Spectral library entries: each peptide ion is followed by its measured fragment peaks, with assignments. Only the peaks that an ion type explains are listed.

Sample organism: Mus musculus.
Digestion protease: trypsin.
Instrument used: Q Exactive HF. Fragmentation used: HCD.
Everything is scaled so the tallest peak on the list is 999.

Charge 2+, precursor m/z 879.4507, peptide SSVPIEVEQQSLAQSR
175.12	979	y1+
256.13	301	b3-H2O+
262.15	214	y2+
340.19	999	int. PIE
390.21	278	y3+
439.26	342	int. VPIE
461.25	433	y4+
568.30	228	int. PIEVE
661.36	453	y6+
742.88	518	y13++
789.41	376	y7+
917.48	667	y8+
1046.52	966	y9+
1145.59	915	y10+
1274.63	959	y11+
1387.71	246	y12+
1484.77	856	y13+
Probability: 99%

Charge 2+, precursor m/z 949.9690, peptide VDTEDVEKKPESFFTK
120.08	83	imm F
129.10	700	y1-H2O+
130.09	182	y1-NH3+
147.11	392	y1+
187.11	229	a2+
203.10	54	int. TE-CO
213.09	55	int. TE-H2O
215.10	436	b2+
217.08	61	int. DT
227.10	66	int. PE
230.15	141	y2-H2O+
231.10	196	int. TE
245.08	137	int. ED
248.16	510	y2+
257.20	148	int. KK
298.14	142	b3-H2O+
314.13	59	int. PES
316.15	237	b3+
328.11	141	int. DTE-H2O
344.14	65	int. EDV
346.12	417	int. DTE
395.23	308	y3+
427.18	158	b4-H2O+
445.19	159	b4+
461.15	289	int. DTED
542.21	215	b5-H2O+
560.22	523	b5+
608.27	72	int. PESFF
629.33	177	y5+
659.29	191	b6+
788.32	60	b7+
837.40	148	y7-H2O+
842.92	185	y14++
855.42	999	y7+
940.96	58	prec-H2O++
941.46	157	prec-NH3++
965.51	66	y8-H2O+
983.51	385	y8+
1044.52	189	b9+
1111.61	340	y9+
1240.64	299	y10+
1339.71	68	y11+
1454.76	113	y12+
1651.80	57	b14+
Probability: 99%

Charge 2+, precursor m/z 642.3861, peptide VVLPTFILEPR
120.08	214	imm F
171.15	756	a2+
175.12	174	y1+
183.15	67	int. LP-CO
199.14	999	b2+
211.14	75	int. LP
215.14	80	int. LE-CO
225.12	55	int. LE-H2O
243.13	72	int. LE
255.14	63	y2-NH3+
272.17	541	y2+
312.23	24	b3+
328.16	71	int. PTF-H2O
346.18	104	int. PTF
401.21	63	y3+
459.26	82	int. LPTF
486.78	99	y8++
514.30	195	y4+
572.34	29	int. PTFIL
627.38	173	y5+
774.45	309	y6+
875.49	283	y7+
972.55	996	y8+
1085.63	221	y9+
Probability: 99%